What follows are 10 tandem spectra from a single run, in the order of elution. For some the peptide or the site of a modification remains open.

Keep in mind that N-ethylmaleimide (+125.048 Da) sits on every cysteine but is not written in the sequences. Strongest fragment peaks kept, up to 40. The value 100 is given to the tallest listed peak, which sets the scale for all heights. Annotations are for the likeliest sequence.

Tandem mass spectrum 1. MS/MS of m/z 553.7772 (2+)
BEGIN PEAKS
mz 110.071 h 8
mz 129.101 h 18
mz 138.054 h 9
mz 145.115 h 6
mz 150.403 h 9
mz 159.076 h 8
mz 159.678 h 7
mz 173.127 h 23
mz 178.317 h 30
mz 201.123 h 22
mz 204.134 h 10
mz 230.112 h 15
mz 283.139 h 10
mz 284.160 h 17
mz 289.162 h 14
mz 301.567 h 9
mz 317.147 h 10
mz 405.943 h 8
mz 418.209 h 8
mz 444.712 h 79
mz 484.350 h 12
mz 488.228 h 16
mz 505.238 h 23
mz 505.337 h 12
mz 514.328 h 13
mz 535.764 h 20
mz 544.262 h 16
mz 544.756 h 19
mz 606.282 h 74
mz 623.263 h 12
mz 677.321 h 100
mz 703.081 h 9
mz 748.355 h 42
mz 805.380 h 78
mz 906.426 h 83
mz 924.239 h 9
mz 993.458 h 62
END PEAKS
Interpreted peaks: 159.076 is int. TG | 173.127 is a2 | 201.123 is b2 | 230.112 is int. TGA | 284.160 is b3-H2O | 289.162 is y3 | 317.147 is int. STGA | 418.209 is y4 | 444.712 is y10-H2O++ | 488.228 is y11-H2O++ | 505.238 is y5 | 606.282 is y6 | 677.321 is y7 | 748.355 is y8 | 805.380 is y9 | 906.426 is y10 | 993.458 is y11
Proposed peptide: ISTGAATSEGGR
Confidence in the match: confident
Not ruled out: none

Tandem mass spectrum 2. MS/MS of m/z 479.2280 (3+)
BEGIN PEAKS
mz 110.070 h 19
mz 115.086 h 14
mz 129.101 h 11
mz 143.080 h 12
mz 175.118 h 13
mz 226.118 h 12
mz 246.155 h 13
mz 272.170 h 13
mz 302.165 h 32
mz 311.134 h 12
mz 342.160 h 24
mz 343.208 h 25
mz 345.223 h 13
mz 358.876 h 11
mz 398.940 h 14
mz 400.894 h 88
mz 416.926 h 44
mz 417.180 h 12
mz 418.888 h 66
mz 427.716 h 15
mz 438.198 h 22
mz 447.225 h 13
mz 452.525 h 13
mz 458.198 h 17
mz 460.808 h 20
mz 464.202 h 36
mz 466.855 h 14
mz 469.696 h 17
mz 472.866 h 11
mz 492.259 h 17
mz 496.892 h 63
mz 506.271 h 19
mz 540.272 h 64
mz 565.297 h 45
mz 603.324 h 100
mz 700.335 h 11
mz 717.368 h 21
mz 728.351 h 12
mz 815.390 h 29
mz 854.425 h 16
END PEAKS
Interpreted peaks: none made
Proposed peptide: not identified

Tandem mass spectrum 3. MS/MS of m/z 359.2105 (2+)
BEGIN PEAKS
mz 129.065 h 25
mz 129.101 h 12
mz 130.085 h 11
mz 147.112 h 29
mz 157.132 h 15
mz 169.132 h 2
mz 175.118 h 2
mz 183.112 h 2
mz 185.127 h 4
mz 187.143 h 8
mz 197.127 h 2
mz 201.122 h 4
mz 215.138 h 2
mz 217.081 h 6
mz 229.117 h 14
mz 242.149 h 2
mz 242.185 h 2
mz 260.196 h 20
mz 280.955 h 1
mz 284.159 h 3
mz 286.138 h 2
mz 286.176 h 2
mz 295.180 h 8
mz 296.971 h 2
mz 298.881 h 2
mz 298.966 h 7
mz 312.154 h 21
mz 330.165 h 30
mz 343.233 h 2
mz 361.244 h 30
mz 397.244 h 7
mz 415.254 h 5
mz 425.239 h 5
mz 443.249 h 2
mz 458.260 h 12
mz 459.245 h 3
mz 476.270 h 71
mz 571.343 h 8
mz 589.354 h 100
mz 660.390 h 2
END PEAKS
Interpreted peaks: 129.065 is b2 | 129.101 is y1-H2O | 130.085 is y1-NH3 | 147.112 is y1 | 157.132 is int. AL-CO | 185.127 is int. AL | 187.143 is int. TI-CO | 197.127 is int. TI-H2O | 201.122 is int. LD-CO | 215.138 is int. TI | 217.081 is int. DT | 229.117 is int. LD | 242.149 is b3 | 242.185 is y2-H2O | 260.196 is y2 | 286.176 is y5-H2O++ | 295.180 is y5++ | 312.154 is int. LDT-H2O | 330.165 is int. LDT | 343.233 is y3-H2O | 361.244 is y3 | 443.249 is int. LDTI | 458.260 is y4-H2O | 459.245 is y4-NH3 | 476.270 is y4 | 571.343 is y5-H2O | 589.354 is y5 | 660.390 is y6
Proposed peptide: GALDTIK
Confidence in the match: probable
Not ruled out: none

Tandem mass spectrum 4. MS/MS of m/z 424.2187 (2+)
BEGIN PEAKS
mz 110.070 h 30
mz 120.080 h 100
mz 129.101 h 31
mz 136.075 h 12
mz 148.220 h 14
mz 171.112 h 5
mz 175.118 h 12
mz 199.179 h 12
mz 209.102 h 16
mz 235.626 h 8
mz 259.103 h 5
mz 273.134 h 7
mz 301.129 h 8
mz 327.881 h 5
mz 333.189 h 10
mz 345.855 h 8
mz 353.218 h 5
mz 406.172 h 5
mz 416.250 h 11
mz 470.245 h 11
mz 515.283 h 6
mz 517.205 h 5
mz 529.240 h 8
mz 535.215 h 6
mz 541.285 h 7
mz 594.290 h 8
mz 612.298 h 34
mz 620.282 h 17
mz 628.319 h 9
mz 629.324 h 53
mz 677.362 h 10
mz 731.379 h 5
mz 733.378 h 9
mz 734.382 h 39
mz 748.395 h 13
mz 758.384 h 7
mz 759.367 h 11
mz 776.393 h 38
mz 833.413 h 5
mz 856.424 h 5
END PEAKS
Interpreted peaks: none made
Proposed peptide: no reliable match

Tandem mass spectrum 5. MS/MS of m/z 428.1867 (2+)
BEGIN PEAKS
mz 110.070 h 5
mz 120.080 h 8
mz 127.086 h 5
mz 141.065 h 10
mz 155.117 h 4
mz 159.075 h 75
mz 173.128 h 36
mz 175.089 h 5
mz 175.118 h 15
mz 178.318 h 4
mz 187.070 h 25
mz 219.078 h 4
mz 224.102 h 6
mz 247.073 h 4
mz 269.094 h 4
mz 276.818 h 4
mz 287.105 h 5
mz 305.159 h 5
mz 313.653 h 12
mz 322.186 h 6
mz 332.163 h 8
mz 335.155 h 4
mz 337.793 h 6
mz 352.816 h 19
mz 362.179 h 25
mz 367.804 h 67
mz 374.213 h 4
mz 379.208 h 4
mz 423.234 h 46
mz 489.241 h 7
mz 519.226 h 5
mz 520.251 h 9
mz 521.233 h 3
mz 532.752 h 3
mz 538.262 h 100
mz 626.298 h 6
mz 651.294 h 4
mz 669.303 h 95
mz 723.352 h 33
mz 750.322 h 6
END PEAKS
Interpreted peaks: 120.080 is F immonium | 159.075 is a2 | 175.118 is y1 | 187.070 is b2 | 219.078 is int. MD-CO | 247.073 is int. MD | 305.159 is y2-NH3 | 322.186 is y2 | 335.155 is y5++ | 423.234 is y3 | 520.251 is y4-H2O | 521.233 is y4-NH3 | 538.262 is y4 | 651.294 is y5-H2O | 669.303 is y5
Proposed peptide: DAMDTFR
Confidence in the match: probable
Not ruled out: none

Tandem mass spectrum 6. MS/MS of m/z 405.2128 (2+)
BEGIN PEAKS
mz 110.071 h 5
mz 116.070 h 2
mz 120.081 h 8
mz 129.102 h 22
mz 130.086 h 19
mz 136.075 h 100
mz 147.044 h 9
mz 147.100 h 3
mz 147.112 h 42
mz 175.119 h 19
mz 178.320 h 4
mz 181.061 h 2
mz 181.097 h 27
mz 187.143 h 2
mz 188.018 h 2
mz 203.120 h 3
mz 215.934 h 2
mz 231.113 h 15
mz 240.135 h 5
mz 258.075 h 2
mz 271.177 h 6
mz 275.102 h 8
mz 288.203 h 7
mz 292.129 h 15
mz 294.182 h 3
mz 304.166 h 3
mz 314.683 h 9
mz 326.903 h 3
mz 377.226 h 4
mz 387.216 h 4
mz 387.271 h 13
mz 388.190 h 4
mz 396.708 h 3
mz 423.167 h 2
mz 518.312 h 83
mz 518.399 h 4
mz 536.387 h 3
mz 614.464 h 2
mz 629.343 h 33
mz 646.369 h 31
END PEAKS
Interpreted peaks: none made
Proposed peptide: unassigned

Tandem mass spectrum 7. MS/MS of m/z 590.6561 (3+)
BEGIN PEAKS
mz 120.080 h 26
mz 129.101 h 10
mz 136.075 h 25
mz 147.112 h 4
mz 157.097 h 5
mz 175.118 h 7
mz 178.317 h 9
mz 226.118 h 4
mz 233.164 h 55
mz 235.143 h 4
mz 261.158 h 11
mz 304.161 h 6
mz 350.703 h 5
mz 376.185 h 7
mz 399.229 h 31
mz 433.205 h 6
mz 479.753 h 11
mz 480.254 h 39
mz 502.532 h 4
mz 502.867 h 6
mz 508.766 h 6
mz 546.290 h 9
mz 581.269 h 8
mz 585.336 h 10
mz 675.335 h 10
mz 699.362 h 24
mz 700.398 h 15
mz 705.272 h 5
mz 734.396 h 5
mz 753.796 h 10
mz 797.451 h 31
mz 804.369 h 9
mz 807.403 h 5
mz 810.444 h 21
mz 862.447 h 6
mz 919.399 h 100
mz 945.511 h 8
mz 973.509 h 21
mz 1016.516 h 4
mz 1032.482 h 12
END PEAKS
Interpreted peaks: 129.101 is y1-H2O | 136.075 is Y immonium | 147.112 is y1 | 226.118 is int. PAG | 350.703 is y7++ | 399.229 is y8++ | 585.336 is b5 | 700.398 is y7 | 797.451 is y8 | 810.444 is b8 | 945.511 is a9 | 973.509 is b9
Proposed peptide: TRDLVPAGYPPSANIAK
Confidence in the match: probable
Not ruled out: none

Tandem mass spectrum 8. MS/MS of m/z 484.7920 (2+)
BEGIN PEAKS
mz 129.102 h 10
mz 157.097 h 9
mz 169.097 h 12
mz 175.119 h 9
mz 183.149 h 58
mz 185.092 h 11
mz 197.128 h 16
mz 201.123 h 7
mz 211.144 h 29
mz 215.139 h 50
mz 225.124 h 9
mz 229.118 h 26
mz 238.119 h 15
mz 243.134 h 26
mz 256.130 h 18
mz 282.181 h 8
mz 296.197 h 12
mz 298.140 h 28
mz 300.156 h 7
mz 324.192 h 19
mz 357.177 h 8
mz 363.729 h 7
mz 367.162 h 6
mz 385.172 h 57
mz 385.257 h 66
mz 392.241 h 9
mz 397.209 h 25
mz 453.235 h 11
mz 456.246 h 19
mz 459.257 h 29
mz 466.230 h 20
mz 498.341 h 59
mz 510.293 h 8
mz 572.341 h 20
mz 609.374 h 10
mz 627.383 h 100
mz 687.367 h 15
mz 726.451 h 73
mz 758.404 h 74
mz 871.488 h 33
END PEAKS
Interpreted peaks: 175.119 is y1 | 183.149 is int. LP-CO | 201.123 is int. VE-CO | 211.144 is int. LP | 215.139 is a2 | 225.124 is b2-H2O | 229.118 is int. VE | 243.134 is b2 | 324.192 is b3-H2O | 363.729 is y6++ | 385.257 is y3 | 453.235 is b4-H2O | 498.341 is y4 | 609.374 is y5-H2O | 627.383 is y5 | 726.451 is y6
Proposed peptide: ELVELPLR
Confidence in the match: probable
Not ruled out: none

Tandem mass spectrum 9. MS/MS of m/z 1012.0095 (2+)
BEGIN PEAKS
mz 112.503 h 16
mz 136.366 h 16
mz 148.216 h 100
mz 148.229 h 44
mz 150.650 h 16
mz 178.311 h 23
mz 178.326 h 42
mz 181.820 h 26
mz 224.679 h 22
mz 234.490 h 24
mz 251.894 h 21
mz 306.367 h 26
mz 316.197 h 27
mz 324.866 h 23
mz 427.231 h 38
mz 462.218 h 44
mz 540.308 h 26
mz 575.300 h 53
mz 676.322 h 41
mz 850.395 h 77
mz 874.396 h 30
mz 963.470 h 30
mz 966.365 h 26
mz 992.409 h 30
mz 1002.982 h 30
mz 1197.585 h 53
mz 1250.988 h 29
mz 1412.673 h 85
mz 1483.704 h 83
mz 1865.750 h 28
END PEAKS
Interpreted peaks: none made
Proposed peptide: no confident match

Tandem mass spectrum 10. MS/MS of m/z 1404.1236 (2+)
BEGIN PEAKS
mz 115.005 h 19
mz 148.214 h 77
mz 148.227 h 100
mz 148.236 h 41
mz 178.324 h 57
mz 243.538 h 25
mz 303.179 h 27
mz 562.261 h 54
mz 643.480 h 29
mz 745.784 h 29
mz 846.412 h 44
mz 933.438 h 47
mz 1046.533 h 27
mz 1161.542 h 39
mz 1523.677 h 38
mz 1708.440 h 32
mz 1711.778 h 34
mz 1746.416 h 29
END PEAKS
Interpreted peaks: 303.179 is y2 | 562.261 is y5 | 846.412 is y8 | 933.438 is y9 | 1046.533 is y10 | 1161.542 is y11 | 1711.778 is y16
Proposed peptide: TFEDAAEQGFSTTNFDLSGNISGDQR
Confidence in the match: probable
Not ruled out: none

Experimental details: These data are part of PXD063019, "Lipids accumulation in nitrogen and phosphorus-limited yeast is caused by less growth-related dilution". Organisms in this study: Yarrowia lipolytica and Rhodotorula toruloides. The study tests whether lipid accumulation in nitrogen- or phosphorus-limited oleaginous yeasts comes from higher lipid biosynthetic flux or from less dilution by growth, using 13C-glucose tracing and quantitative proteomics in Rhodotorula toruloides and Yarrowia lipolytica. These runs are label-free, absolute-quantification proteomics of R. toruloides lysate spiked with the UPS2 standard and fractionated by reverse-phase HPLC. Sample conditions: strain: IFO0880; material: cells; method: label-free data-dependent acquisition, Orbitrap Fusion Lumos. Digestion was done with trypsin. The experiment used HCD for fragmentation.